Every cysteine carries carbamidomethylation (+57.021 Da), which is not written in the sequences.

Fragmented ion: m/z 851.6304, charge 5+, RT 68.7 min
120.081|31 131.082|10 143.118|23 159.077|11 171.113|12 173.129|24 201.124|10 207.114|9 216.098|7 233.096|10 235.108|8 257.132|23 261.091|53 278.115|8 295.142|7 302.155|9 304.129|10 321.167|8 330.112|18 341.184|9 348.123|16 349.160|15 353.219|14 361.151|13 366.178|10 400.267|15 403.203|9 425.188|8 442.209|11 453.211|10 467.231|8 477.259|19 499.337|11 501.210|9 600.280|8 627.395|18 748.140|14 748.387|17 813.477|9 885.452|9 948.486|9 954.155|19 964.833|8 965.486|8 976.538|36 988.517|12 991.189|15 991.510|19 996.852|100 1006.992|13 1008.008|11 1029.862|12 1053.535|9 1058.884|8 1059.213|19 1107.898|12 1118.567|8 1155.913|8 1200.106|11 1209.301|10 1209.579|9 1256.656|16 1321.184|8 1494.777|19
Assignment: GLMESISAGSFSVPGGHKLYMETKERIEQDYWQVPRK
Assignment confidence: fairly high
Modified residues: none
Calculated monoisotopic mass: 4253.1038 Da
Matched intensity: 50%
Backbone bonds with an ion: 16 of 36
Observed mass: 4253.116 Da
Order not fixed by the main ion series: G1-L2, E4-A8, G9-S10, P14-K18, M21-E22, T23-D30, P35-K37
Labelled peaks: 996.852 -> y24+++, 976.538 -> y7+, 120.081 -> imm. F, 143.118 -> a2+, 477.259 -> int(PGGHK), 1059.213 -> y26+++ M+1, 1494.777 -> y24++, 627.395 -> y5+, 330.112 -> int(MES-H2O), 1256.656 -> y19++, 348.123 -> int(MES), 349.160 -> int(PGGH), 400.267 -> y3+, 1107.898 -> y27+++, 988.517 -> y15++, 1029.862 -> y25+++, 171.113 -> b2+, 1200.106 -> y18++, 499.337 -> y4+, 341.184 -> int(SVPG), 302.155 -> b3+, 813.477 -> y6+, 1118.567 -> y17++, 1058.884 -> y26+++, 1155.913 -> y29+++, 216.098 -> int(SAG)

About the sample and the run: The sample was taken from Homo sapiens. Protease used: trypsin. Ion dissociation was performed by HCD.